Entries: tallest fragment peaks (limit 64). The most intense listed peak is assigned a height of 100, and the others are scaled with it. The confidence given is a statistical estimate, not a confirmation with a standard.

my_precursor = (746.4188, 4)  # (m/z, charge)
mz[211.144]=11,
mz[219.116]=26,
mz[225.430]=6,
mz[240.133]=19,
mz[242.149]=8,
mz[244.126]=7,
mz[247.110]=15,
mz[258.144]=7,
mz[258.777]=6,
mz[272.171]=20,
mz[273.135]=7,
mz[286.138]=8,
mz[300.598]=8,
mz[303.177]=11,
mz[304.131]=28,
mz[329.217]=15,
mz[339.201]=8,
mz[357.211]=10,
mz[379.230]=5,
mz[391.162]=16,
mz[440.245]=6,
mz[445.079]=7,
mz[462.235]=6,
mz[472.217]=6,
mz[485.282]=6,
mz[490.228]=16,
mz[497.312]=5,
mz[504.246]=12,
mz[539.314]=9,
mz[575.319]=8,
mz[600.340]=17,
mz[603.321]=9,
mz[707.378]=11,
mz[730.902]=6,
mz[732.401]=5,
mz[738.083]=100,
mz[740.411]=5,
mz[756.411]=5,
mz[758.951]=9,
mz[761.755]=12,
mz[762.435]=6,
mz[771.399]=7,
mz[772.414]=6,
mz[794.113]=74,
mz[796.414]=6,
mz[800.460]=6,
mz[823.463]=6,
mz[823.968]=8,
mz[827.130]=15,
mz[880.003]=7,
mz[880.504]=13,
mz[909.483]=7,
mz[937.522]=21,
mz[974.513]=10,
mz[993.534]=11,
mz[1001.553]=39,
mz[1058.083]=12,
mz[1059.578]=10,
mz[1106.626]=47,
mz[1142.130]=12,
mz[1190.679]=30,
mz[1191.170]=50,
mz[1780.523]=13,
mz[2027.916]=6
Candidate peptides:
* LSGVM(ox)VPAPIQDLEALRALTALFKEQR: almost certain, 99%
Calculated mass: 2981.6372 Da
Precursor mass error: +3.0 ppm
Cleavages seen: 14 of 26
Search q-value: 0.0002
From protein: Ataxin-10 (ATXN10, Q9UBB4)
Observed mass: 2981.646 Da
Stretches of unproven order: L1-G3, A15-L22, F23-E25, Q26-R27
Fragment assignments: 211.144 is internal-PI, 219.116 is internal-VM(ox)-CO, 240.133 is b3-H2O, 242.149 is internal-IQ, 244.126 is internal-SGV, 247.110 is internal-VM(ox), 258.144 is b3, 303.177 is y2, 304.131 is internal-GVM(ox), 329.217 is a4, 339.201 is b4-H2O, 357.211 is b4, 379.230 is internal-PAPI, 391.162 is internal-SGVM(ox), 440.245 is b5-CH4SO, 504.246 is b5, 539.314 is b6-CH4SO, 575.319 is a6, 603.321 is b6, 707.378 is y5, 738.083 is y19³⁺, 758.951 is y13²⁺, 761.755 is y20³⁺, 771.399 is b8, 794.113 is y21³⁺, 823.463 is y14²⁺, 823.968 is y14²⁺+i, 827.130 is y22³⁺, 880.003 is y15²⁺, 880.504 is y15²⁺+i, 937.522 is y16²⁺, 1001.553 is y17²⁺, 1058.083 is y18²⁺, 1106.626 is y19²⁺, 1142.130 is y20²⁺, 1190.679 is y21²⁺

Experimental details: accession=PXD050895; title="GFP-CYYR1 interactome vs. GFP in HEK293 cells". Sample source (organism): Homo sapiens. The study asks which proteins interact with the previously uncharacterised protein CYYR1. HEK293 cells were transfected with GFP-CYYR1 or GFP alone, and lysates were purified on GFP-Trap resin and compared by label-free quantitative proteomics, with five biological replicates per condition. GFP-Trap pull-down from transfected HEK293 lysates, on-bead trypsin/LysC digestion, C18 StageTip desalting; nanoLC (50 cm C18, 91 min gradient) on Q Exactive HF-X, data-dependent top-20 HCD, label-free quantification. Experimental condition: strain: HEK293; material: cell lysate; extract: GFP-Trap affinity pull-down. Protein digestion was performed with trypsin. The fragmentation method was HCD, and the measurements were made on Q Exactive HF-X.